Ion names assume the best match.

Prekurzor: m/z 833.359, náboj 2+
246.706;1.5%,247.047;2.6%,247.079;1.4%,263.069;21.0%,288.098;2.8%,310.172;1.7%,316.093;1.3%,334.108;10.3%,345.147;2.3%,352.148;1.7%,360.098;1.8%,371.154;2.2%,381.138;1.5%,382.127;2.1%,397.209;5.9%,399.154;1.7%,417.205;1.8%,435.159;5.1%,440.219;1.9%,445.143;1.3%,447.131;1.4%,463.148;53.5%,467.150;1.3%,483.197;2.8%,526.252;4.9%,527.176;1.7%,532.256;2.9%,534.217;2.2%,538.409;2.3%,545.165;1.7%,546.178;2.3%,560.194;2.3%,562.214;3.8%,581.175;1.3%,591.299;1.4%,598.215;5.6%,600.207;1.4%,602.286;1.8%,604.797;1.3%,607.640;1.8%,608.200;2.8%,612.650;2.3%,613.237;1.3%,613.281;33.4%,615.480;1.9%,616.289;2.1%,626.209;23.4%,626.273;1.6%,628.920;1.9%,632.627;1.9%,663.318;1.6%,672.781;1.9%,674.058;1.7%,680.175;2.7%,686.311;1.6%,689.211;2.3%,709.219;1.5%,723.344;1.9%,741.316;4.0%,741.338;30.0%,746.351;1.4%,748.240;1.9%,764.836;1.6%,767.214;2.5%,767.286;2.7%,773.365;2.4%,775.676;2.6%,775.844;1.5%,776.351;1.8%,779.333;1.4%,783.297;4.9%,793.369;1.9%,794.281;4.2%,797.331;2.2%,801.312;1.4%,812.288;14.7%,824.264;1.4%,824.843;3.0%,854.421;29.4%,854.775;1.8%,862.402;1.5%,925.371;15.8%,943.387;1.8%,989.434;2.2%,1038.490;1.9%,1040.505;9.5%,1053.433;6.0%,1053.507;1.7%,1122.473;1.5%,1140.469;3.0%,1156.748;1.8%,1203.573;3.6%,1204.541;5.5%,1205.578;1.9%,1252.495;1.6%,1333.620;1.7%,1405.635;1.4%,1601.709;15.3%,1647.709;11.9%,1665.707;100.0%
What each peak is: y(2) at 310.17, y(3) at 397.21, y(4) at 526.25, y(5) at 613.28, y(6) at 741.34, y(7) at 854.42, y(8) at 1040.51, y(9) at 1203.57, y(9)^2 at 602.29, y(12)^2 at 775.84, b(2) at 263.07, b(3) at 334.11, b(4) at 463.15, b(5) at 626.21, b(6) at 812.29, b(7) at 925.37, b(8) at 1053.43, b(9) at 1140.47, b(3)-18 at 316.09, b(4)-18 at 445.14, b(5)-64 at 562.21, b(5)-18 at 608.20, b(6)-18 at 794.28, b(8)-64 at 989.43, b(10)-17 at 1252.50, a(5) at 598.22, prec-17^2 at 824.84, prec at 1665.71, y(12)^2 M+1 at 776.35
Best match: DM(ox)AEYWLQSESYK
Est. probability: 99%
Elemental formula: C74H104N16O26S
Calculated monoisotopic mass: 1664.7028 Da
Matched intensity: 70%
Bonds covered: 11 of 12
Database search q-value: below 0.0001
Protein match: ATP-dependent permease PDR15 (PDR15, Q04182)
Residues whose order the peaks leave open: Y12-K13

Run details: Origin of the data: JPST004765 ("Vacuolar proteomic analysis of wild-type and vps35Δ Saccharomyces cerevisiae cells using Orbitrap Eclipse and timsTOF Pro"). The origin of the sample is Saccharomyces cerevisiae. Sample conditions: strain: BY4741; material: isolated vacuoles; genotype: wild type; time: stationary phase. The digesting enzyme was trypsin.